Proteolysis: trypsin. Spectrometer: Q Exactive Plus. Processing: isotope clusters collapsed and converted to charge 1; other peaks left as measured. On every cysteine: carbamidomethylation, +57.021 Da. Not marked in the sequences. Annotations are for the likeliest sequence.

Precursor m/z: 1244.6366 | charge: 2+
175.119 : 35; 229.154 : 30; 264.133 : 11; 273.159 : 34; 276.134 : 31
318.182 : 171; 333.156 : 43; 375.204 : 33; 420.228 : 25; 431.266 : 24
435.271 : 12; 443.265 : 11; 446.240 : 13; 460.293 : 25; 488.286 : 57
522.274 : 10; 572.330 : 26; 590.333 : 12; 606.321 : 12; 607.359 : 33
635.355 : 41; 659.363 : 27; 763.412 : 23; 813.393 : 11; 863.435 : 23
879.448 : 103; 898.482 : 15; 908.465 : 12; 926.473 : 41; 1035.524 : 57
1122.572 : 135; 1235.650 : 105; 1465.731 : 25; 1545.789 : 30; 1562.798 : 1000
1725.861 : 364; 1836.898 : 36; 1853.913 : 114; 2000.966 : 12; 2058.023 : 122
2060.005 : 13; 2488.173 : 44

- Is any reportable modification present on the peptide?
  No, there is none to report.

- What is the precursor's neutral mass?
  By the relation M = (m/z − 1.00728) × 2, M is 2487.259 Da.

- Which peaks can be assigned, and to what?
  175.119 (y1), 276.134 (int. FQ), 318.182 (b3), 333.156 (int. GFQ), 431.266 (b4), 435.271 (y3), 446.240 (int. LGFQ), 460.293 (a5), 488.286 (b5), 572.330 (y4), 607.359 (a6), 635.355 (b6), 659.363 (y5), 763.412 (b7), 863.435 (y15 2+), 879.448 (y7), 898.482 (a8), 908.465 (b8-H2O), 926.473 (b8), 1035.524 (y9), 1122.572 (y10), 1235.650 (y11), 1465.731 (y13), 1545.789 (y14-NH3), 1562.798 (y14), 1725.861 (y15), 1836.898 (y16-NH3), 1853.913 (y16), 2000.966 (y17), 2058.023 (y18)

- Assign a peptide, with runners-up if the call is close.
  GLFLGFQYPTEISGVGYSHFLR
P(correct): 99%
Alternative assignments: -